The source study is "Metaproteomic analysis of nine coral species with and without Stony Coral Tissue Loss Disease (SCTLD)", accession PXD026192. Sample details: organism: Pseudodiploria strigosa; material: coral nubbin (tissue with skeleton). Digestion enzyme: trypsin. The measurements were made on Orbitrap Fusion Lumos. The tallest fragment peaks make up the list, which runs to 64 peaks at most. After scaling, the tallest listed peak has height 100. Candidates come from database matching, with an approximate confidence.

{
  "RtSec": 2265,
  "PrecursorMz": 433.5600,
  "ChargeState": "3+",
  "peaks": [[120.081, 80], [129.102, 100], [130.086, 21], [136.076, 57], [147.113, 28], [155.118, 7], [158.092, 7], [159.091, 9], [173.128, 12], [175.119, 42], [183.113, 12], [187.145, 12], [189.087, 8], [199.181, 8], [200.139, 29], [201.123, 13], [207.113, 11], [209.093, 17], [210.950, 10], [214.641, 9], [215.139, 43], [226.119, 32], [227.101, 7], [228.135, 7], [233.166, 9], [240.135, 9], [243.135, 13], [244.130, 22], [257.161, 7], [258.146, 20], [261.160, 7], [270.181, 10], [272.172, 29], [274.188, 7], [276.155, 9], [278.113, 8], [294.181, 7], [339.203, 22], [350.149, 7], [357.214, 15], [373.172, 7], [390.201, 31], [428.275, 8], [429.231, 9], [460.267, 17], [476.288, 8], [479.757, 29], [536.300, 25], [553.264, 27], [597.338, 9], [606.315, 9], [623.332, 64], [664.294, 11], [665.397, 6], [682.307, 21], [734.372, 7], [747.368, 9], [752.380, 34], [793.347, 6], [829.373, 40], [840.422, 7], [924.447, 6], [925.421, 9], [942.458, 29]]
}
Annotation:
  120.081 imm(F)
  129.102 y(1)-H2O
  130.086 y(1)-NH3
  136.076 imm(Y)
  147.113 y(1)
  201.123 a(2)
  258.146 y(2)-H2O
  276.155 y(2)
  339.203 b(3)-H2O
  357.214 b(3)
  373.172 y(3)-NH3
  390.201 y(3)
  553.264 y(4)
  664.294 y(5)-H2O
  682.307 y(5)
  829.373 y(6)
  924.447 y(7)-H2O
  925.421 y(7)-NH3
  942.458 y(7)
Sequence: LDKLFEYNEK, 99%
Calculated monoisotopic mass: 1297.6554 Da
Bonds covered: 7 of 9
Neutral mass: 1297.658 Da